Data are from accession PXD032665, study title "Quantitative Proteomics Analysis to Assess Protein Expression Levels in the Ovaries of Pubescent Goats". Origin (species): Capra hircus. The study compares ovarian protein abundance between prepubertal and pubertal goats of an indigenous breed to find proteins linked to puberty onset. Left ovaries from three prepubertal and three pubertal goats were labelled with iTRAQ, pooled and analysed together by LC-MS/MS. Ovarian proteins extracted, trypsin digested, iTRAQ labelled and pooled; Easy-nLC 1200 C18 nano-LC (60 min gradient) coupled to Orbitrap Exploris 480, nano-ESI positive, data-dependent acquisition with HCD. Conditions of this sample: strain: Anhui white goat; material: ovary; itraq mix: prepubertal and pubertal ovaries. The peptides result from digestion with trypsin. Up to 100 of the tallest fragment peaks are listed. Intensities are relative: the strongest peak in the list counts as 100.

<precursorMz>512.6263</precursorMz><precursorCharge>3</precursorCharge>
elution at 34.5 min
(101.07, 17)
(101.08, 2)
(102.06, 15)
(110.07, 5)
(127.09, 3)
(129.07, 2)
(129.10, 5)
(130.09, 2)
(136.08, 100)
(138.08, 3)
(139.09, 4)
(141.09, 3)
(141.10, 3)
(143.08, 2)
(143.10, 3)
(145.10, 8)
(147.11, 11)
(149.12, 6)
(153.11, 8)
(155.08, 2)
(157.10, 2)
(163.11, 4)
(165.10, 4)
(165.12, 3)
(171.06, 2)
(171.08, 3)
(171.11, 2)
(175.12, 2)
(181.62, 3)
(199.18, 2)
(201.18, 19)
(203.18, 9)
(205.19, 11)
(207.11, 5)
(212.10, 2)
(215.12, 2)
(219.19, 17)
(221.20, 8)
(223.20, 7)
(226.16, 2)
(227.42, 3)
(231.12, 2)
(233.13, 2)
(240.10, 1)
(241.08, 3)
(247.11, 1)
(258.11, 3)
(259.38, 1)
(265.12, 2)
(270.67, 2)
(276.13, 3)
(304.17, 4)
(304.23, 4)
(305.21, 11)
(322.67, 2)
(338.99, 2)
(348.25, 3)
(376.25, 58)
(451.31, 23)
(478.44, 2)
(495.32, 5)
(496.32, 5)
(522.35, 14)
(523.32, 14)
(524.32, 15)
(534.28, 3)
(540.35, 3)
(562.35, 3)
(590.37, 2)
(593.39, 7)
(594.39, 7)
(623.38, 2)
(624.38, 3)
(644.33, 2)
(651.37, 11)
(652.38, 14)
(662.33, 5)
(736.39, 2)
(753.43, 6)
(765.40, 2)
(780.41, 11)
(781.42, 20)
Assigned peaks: 451.31 = y1; 226.16 = y1++; 522.35 = y2; 593.39 = y3; 376.25 = b1; 651.37 = b3; 780.41 = b4; 348.25 = a1; 495.32 = a2; 623.38 = a3; 143.08 = internal AA; 240.10 = internal QE-H2O; 258.11 = internal QE; 276.13 = internal FQ; 101.07 = imm(Q); 102.06 = imm(E); 136.08 = imm(Y); 305.21 = intact tag
Candidates, best first:
#1 [iTRAQ8plex]-AFQEYAAK[iTRAQ8plex] - secure, 99%
Modifications: an iTRAQ 8-plex tag on the N-terminus and an iTRAQ 8-plex tag on K8 | Error: -2.2 ppm | Explained intensity: 48% | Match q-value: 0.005 | Measured neutral mass: 1534.857 Da | Residues whose order the peaks leave open: F2-Q3